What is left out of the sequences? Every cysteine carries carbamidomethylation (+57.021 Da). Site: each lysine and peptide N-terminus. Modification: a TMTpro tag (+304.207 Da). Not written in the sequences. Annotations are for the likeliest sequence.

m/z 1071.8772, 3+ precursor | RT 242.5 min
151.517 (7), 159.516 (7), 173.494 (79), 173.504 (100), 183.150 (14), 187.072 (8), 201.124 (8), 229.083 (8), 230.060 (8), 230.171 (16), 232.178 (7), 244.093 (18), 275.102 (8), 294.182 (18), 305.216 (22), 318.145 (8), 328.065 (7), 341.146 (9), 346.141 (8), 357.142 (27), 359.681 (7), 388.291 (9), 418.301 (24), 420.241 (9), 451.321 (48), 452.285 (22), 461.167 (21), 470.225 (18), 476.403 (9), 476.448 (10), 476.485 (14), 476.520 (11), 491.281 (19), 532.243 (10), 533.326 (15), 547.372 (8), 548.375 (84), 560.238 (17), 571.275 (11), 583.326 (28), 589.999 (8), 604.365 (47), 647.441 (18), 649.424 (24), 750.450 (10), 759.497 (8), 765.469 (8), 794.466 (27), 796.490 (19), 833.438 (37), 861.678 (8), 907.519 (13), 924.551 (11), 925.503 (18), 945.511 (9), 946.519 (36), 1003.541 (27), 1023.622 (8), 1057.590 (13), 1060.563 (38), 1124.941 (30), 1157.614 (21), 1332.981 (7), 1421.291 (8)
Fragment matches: 451.321 is y1 +K; 548.375 is y2 +P; 649.424 is y3 +T; 796.490 is y4 +F; 924.551 is y5 +Q; 1023.622 is y6 +V; 418.301 is b1 +L; 533.326 is b2 +D; 604.365 is b3 +A; 833.438 is b5 +ND; 946.519 is b6 +L; 1003.541 is b7 +G; 1060.563 is b8 +G; 1157.614 is b9 +P; 907.519 is y5-NH3; 305.216 is tag ion
Sequence: LDANDLGGPCSSNCNPITVQFTPK (confidence 99%)
Modifications: only the fixed ones | Formula: C125[13C]14H223N33[15N]4O45S2 | Theoretical neutral mass: 3212.6091 Da | Explained intensity: 38% | Backbone bonds with an ion: 14 of 23 | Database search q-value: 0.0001 | From protein: DNA segment, Chr 17, human D6S56E 5 (D17H6S56E-5, A0ABJ3HKP8) | Species: Mus musculus | Neutral mass: 3212.610 Da | Order not shown by the fragments: N4-D5, C10-T18

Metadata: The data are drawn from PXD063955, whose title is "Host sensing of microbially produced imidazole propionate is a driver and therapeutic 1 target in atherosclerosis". Sample organism: Mus musculus. The study tests whether the microbial metabolite imidazole propionate (ImP) drives atherosclerosis through the imidazoline-1 receptor in myeloid cells. Mouse bone marrow-derived macrophages and embryonic fibroblasts were treated in vitro with or without ImP (10 µM), with or without the receptor antagonist AGN192403, for 3 h, then analysed by proteomics and phosphoproteomics. The digesting enzyme was trypsin. How were the spectra acquired? On Orbitrap Fusion, using HCD.